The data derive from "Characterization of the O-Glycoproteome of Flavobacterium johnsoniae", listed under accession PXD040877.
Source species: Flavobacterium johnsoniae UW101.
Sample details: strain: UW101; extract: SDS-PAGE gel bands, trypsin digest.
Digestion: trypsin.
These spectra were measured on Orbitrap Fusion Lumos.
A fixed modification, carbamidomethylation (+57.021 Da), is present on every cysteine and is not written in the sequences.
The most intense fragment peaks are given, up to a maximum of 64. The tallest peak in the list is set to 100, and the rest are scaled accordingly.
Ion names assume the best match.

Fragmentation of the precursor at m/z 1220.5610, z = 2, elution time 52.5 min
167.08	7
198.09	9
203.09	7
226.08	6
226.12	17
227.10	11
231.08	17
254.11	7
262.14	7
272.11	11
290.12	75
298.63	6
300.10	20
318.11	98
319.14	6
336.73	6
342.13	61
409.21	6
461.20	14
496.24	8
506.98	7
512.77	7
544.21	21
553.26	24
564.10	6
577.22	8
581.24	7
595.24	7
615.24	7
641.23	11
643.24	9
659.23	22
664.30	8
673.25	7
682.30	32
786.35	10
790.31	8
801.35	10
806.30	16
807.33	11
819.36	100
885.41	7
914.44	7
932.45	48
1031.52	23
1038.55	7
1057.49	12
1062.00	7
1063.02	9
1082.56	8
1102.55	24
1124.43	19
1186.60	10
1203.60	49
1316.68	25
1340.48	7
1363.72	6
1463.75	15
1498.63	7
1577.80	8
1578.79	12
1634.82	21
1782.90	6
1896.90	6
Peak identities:
- 262.14: y2
- 409.21: y3
- 496.24: y4
- 553.26: y5
- 682.30: y6
- 819.36: y7
- 932.45: y8
- 1031.52: y9
- 1102.55: y10
- 1203.60: y11
- 1316.68: y12
- 1463.75: y13
- 1577.80: y14
- 1634.82: y15
- 1896.90: y17
- 1062.00: y19 2+
- 231.08: b2
- 318.11: b3
- 544.21: b5
- 659.23: b6
- 806.30: b7
- 1124.43: b10
- 664.30: y6-H2O
- 801.35: y7-H2O
- 914.44: y8-H2O
- 167.08: b2-CH4SO
- 254.11: b3-CH4SO
- 300.10: b3-H2O
- 595.24: b6-CH4SO
- 641.23: b6-H2O
- 203.09: a2
- 290.12: a3
- 227.10: int(PE)
- 319.14: int(FGN)
- 342.13: int(PED)
- 1578.79: y14 13C
First choice: (+26)-M(ox)GSPEDFGNFITAVIHEGSFDK
Probability: 90%
Alternative assignments: none
Modifications: an acetaldehyde adduct on the N-terminus and oxidation on M1 | Theoretical neutral mass: 2439.1053 Da | Explained intensity: 78% | Bonds covered: 18 of 21 | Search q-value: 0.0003 | Taxon: Flavobacterium johnsoniae | Residues whose order the peaks leave open: M1-G2, P4-E5, D21-K22